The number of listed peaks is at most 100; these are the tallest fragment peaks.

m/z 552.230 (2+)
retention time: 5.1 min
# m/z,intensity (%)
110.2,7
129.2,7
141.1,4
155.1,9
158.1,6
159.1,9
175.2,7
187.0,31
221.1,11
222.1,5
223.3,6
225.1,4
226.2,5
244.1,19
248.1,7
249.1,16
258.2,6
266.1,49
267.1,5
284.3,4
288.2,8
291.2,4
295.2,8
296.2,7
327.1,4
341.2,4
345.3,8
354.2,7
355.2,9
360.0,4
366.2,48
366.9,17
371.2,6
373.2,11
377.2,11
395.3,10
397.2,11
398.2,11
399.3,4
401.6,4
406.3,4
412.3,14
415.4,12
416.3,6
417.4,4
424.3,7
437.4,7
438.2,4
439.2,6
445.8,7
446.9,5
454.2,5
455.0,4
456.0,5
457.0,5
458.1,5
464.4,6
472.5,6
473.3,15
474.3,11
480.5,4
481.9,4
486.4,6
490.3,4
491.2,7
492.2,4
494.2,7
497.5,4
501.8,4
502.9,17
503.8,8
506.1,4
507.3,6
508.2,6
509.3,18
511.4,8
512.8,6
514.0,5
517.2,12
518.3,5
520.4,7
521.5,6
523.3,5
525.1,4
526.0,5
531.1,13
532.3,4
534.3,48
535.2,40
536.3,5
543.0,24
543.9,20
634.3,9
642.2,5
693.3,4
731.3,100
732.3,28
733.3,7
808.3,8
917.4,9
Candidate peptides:
* GEGEPCGGGGAGR (very strong, 99%)
Chemical formula: C41H66N16O18S
Matched intensity: 34%
Cleavages seen: 6 of 12
Taxon: Homo sapiens
What each peak is: y1-NH3+ (158.1), a2+ (159.1), y1+ (175.2), b2+ (187.0), b3+ (244.1), y7++ (266.1), b4-H2O+ (355.2), y9++ (366.2), b4+ (373.2), y7+ (531.1), y8+ (634.3), y9+ (731.3), y9+ isotope (732.3), y11+ (917.4)

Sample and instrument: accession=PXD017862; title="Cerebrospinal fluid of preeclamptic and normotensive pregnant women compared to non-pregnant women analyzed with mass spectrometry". The biological source of the sample is Homo sapiens. Recorded for this sample: material: cerebrospinal fluid; clinical group: non-pregnant. Proteins were subjected to digestion with trypsin. Spectra from Orbitrap Fusion Lumos, fragmentation method HCD. Fragments were measured at unit resolution, so match them within 0.5 m/z.